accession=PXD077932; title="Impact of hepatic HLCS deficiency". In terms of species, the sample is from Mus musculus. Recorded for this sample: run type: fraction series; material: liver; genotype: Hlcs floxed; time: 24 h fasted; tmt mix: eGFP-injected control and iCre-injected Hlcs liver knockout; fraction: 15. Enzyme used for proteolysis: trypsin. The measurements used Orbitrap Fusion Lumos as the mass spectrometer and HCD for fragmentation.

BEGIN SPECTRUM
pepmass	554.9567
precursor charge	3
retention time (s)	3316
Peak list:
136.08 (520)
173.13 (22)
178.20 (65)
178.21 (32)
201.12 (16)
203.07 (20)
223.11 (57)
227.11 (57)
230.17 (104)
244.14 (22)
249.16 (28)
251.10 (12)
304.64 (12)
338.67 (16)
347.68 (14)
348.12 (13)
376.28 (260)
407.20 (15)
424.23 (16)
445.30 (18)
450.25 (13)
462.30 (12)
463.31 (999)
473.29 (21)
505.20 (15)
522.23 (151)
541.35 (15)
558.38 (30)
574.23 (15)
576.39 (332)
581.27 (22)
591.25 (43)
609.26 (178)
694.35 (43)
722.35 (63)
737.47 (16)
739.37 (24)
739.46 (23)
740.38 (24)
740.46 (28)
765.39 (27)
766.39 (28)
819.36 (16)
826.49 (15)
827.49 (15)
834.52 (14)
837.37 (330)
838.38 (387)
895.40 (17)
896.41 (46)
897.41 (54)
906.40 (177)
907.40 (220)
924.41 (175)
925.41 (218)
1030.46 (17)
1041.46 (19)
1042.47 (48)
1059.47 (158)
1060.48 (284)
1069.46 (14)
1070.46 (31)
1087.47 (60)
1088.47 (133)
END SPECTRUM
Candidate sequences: {"SRYDSIDSYLSK[TMT6plex]": 0.99}
Calculated mass: 1661.8464 Da | Error: +1.2 ppm | Explained intensity: 68% | Cleavages seen: 10 of 11 | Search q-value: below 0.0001 | Protein: Glutamate--cysteine ligase catalytic subunit (Gclc, P97494) | Position in protein: 327-338 | Taxon: Mus musculus | Neutral mass: 1661.848 Da
Peak identities: imm(Y) = 136.08, SI-CO internal = 173.13, SI internal = 201.12, DS internal = 203.07, SY-CO internal = 223.11, b2-NH3 = 227.11, tag ion = 230.17, b2 = 244.14, SY internal = 251.10, y1 = 376.28, b3 = 407.20, y2-H2O = 445.30, y2 = 463.31, b4-NH3 = 505.20, b4 = 522.23, y3-H2O = 558.38, y3 = 576.39, a5 = 581.27, b5-H2O = 591.25, b5 = 609.26, a6 = 694.35, b6 = 722.35, y4 = 739.46, b7-H2O = 819.36, y5 = 826.49, y5+i = 827.49, b7 = 837.37, a8 = 896.41, b8-H2O = 906.40, b8 = 924.41, a9 = 1059.47, b9-H2O = 1069.46, b9 = 1087.47